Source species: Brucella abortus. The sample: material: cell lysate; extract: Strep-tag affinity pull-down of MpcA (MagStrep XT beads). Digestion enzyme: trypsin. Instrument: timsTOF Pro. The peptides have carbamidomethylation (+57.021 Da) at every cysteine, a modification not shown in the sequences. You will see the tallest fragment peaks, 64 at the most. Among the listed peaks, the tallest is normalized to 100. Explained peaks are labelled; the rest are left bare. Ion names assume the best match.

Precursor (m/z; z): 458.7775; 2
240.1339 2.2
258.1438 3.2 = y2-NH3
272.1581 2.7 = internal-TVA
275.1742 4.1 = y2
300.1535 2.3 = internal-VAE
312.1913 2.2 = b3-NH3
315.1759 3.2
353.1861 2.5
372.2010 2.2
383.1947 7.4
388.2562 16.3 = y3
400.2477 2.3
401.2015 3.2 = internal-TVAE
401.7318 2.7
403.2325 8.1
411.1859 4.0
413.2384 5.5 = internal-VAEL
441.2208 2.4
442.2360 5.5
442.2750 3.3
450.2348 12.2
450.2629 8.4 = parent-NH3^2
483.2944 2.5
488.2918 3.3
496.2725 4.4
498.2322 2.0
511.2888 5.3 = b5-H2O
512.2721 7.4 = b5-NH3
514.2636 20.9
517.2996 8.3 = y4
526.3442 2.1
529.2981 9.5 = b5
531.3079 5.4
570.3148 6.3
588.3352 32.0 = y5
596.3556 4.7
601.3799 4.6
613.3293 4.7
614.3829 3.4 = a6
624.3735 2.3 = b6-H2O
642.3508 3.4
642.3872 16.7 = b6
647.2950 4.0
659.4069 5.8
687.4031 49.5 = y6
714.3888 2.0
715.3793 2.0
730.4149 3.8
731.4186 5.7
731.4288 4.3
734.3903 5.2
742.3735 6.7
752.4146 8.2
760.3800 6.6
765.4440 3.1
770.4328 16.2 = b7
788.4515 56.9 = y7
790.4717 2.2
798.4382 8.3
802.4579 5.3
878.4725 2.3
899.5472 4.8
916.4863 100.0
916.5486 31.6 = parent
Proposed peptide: KTVAELQK (confidence 99%)
Molecular formula: C40H73N11O13
Calculated mass: 915.5389 Da
Precursor mass error: +1.7 ppm
Protein: Beta sliding clamp (dnaN, Q57G09)
Organism: Brucella abortus
Order taken from the database: none
Probable co-eluting peptide: RIEDVER, 2+, precursor 458.75. Ions: y3 403.2325, b4 514.2636, b5 613.3293, y5 647.2950, b6 742.3735, y6 760.3800